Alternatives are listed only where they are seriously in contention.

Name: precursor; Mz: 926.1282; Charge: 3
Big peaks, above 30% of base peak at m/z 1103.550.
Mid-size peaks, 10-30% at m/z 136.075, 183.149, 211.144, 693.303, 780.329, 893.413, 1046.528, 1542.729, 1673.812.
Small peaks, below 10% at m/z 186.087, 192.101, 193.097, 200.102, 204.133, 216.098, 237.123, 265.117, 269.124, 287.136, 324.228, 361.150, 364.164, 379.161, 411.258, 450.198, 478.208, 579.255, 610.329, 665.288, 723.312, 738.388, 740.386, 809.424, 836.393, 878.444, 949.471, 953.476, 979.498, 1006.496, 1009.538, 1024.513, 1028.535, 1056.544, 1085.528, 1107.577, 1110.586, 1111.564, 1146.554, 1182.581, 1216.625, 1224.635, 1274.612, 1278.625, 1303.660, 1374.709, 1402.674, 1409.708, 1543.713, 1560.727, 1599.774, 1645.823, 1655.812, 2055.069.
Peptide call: not identified
Neutral mass: 2775.363 Da

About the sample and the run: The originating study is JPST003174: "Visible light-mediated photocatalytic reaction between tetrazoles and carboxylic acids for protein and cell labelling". The proteins had been digested by trypsin. Fragmentation technique: HCD.